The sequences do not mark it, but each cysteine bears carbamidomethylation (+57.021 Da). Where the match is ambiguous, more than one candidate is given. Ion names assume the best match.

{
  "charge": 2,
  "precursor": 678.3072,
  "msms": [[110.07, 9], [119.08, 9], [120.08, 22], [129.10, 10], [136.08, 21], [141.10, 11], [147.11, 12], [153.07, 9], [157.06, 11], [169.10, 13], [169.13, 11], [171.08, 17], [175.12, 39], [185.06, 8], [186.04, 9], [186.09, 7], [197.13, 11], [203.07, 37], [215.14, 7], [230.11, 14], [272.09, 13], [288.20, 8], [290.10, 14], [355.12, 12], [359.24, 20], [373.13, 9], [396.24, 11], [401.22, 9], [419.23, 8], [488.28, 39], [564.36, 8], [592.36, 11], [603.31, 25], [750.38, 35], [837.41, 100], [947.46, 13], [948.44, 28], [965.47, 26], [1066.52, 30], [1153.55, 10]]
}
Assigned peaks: 120.08 -> F immonium, 175.12 -> y1, 185.06 -> b2-H2O, 186.04 -> b2-NH3, 203.07 -> b2, 230.11 -> int TQ, 272.09 -> b3-H2O, 288.20 -> y2, 290.10 -> b3, 359.24 -> y3, 373.13 -> b4-H2O, 488.28 -> y4, 603.31 -> y5, 750.38 -> y6, 837.41 -> y7, 947.46 -> y8-H2O, 948.44 -> y8-NH3, 965.47 -> y8, 1066.52 -> y9, 1153.55 -> y10
Interpretation: SN[Deamidated]STQSFDEALR
Estimated probability: 0.90
Modifications: deamidation on N2
Calculated mass: 1354.6001 Da
Intensity explained: 70%
Cleavages seen: 10 of 11
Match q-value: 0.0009
Order not shown by the fragments: S1-N2

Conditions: Organisms in this study: Spodoptera frugiperda and Trichoplusia ni. The sample: strain: Sf21; material: cells; extract: tryptic peptides, high pH reversed-phase prefractionated; method: MaxQuant Andromeda peak list, HCD FTMS. The sample was digested using trypsin. Fragments with a clear isotope pattern were recalculated as singly charged ions.